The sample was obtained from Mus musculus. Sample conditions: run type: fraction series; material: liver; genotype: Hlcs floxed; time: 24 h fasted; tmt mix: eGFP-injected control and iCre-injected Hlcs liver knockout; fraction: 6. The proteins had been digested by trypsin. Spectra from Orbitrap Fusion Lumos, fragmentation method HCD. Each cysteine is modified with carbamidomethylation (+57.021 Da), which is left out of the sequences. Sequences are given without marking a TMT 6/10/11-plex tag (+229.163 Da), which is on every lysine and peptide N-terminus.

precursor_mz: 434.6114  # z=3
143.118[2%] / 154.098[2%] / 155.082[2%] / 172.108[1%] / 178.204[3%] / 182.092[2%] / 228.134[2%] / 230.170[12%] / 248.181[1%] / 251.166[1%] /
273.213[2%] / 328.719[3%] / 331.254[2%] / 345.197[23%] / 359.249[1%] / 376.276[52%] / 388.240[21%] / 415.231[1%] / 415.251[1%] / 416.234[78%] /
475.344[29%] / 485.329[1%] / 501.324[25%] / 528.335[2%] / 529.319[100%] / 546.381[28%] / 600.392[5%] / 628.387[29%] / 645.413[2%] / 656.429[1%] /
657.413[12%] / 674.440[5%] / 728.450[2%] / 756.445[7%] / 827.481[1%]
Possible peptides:
* DAIVQAVK (secure, 99%)
Mods: only the fixed ones; Precursor error: +0.3 ppm; Bond coverage: 7 of 7; Precursor neutral mass: 1300.812 Da
Ion assignments:
- 376.276: y1 +K
- 475.344: y2 +V
- 546.381: y3 +A
- 674.440: y4 +Q
- 345.197: b1 +D
- 416.234: b2 +A
- 529.319: b3 +I
- 628.387: b4 +V
- 756.445: b5 +Q
- 827.481: b6 +A
- 359.249: y1-NH3
- 656.429: y4-H2O
- 657.413: y4-NH3
- 388.240: a2
- 501.324: a3
- 600.392: a4
- 728.450: a5
- 228.134: VQ internal
- 230.170: whole tag